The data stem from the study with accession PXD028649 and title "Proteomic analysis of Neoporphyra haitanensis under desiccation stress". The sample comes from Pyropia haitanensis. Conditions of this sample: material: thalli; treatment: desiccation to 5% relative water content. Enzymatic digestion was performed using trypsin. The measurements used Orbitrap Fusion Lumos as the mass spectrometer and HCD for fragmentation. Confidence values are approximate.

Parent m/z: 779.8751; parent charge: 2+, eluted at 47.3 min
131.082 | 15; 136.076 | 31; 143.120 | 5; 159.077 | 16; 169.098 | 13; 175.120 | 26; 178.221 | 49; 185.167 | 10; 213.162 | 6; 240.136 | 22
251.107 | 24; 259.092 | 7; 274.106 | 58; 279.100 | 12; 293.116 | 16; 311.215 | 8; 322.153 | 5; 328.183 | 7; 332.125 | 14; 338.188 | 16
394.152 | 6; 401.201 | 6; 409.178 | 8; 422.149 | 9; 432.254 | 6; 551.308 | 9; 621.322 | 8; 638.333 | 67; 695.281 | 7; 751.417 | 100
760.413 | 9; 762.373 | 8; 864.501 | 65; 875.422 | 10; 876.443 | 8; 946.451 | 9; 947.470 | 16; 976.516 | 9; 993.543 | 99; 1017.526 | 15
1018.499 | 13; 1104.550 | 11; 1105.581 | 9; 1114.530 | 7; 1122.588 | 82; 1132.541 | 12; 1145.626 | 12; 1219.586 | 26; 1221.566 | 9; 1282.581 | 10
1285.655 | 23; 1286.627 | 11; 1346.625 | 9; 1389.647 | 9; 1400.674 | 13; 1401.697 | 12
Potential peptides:
  SADYEEIISNVYR (99%)
Modified residues: none
Calculated mass: 1557.7311 Da
Precursor mass error: +2.9 ppm
Intensity explained: 62%
Bonds covered: 9 of 12
Specificity: one end was not made by the enzyme
Fragment annotation:
m/z 131.082: a2+
m/z 136.076: imm Y
m/z 159.077: b2+
m/z 175.120: y1+
m/z 251.107: internal-DY-CO
m/z 259.092: internal-EE
m/z 274.106: b3+
m/z 279.100: internal-DY
m/z 293.116: internal-YE
m/z 338.188: y2+
m/z 638.333: y5+
m/z 751.417: y6+
m/z 864.501: y7+
m/z 976.516: y8-NH3+
m/z 993.543: y8+
m/z 1122.588: y9+
m/z 1221.566: b11+
m/z 1285.655: y10+
m/z 1400.674: y11+